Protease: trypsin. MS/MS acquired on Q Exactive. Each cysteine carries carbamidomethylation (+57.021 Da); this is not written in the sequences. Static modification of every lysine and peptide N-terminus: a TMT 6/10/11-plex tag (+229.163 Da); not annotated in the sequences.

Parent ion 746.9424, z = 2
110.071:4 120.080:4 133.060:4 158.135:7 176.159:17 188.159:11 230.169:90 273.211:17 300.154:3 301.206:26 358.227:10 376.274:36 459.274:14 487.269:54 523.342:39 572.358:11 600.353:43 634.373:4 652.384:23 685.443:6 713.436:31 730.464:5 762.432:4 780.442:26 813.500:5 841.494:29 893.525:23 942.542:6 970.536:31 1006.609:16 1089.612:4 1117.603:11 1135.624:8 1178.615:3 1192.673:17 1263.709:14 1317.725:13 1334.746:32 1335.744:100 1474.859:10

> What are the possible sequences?
AGELLQEFK
Conf.: 99%
Other possibilities: none

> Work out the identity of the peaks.
Imm-F 120.080 | whole tag 230.169 | a1 273.211 | GEL internal 300.154 | b1 301.206 | b2 358.227 | y1 376.274 | a3 459.274 | b3 487.269 | y2 523.342 | a4 572.358 | b4 600.353 | y3-H2O 634.373 | y3 652.384 | a5 685.443 | b5 713.436 | y4-H2O 762.432 | y4 780.442 | a6 813.500 | b6 841.494 | y5 893.525 | a7 942.542 | b7 970.536 | y6 1006.609 | a8 1089.612 | b8 1117.603 | y8 1192.673

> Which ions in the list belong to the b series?
b1, b2, b3, b4, b5, b6, b7 and b8.

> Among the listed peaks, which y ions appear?
y1, y2, y3, y4, y5, y6 and y8.

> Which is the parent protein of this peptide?
DNA helicase (NEMVEDRAFT_v1g238226, A7RH48), residues 515 to 523.

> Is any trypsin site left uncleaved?
No missed cleavages.